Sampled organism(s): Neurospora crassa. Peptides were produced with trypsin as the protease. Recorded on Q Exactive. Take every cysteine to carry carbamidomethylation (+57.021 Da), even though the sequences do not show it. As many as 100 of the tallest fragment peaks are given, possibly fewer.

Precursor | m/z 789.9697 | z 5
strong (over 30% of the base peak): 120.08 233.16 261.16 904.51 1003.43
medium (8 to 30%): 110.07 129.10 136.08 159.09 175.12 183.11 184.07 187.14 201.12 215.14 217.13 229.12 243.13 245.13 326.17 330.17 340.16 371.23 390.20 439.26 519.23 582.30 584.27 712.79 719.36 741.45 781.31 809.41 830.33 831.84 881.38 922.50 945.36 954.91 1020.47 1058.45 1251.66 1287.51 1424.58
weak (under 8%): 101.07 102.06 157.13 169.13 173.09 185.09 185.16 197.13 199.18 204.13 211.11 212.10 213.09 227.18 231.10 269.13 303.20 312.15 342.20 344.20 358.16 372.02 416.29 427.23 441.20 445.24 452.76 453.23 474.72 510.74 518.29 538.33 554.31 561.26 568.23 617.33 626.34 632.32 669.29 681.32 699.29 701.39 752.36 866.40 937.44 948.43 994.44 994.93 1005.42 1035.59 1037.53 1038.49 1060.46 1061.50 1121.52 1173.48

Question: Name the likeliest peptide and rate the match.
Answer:
1) FIEVETPMMHAIAGGATALPFVTHHNDLDMDMFMR	0.99

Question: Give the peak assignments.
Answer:
- 102.06: imm(E)
- 110.07: imm(H)
- 120.08: imm(F)
- 173.09: int(AT)
- 175.12: y1
- 183.11: int(VT-18)
- 201.12: int(VT)
- 211.11: int(EV-18)
- 213.09: int(ET-18)
- 215.14: int(IE-28)
- 217.13: int(PF-28)
- 229.12: int(EV)
- 231.10: int(ET)
- 233.16: a2
- 243.13: int(IE)
- 245.13: int(PF)
- 261.16: b2
- 312.15: int(VET-18)
- 330.17: int(VET)
- 342.20: int(IEV)
- 344.20: int(PFV)
- 390.20: b3
- 445.24: int(PFVT)
- 453.23: y3
- 568.23: int(PMMHA)
- 582.30: int(PFVTH)
- 584.27: y4
- 669.29: y16^3
- 681.32: int(PMMHAI)
- 699.29: y5
- 712.79: y11^2
- 719.36: b6
- 781.31: y12^2
- 830.33: y6
- 831.84: y13^2
- 881.38: y14^2
- 945.36: y7
- 954.91: y15^2
- 994.44: y16-18^2
- 994.93: y16-17^2
- 1003.43: y16^2
- 1058.45: y8
- 1060.46: b9-18
- 1121.52: b31^3
- 1173.48: y9
- 1287.51: y10
- 1424.58: y11

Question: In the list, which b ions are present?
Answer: b2, b3, b6 and b31.

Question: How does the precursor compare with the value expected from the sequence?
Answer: Compared with the calculated m/z (789.9709), the error amounts to -1.5 ppm.

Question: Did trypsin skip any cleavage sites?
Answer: It has none.

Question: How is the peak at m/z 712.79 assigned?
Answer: m/z 712.79 is assigned as y11^2, that is, the last 11 residues (HNDLDMDMFMR), charge 2+.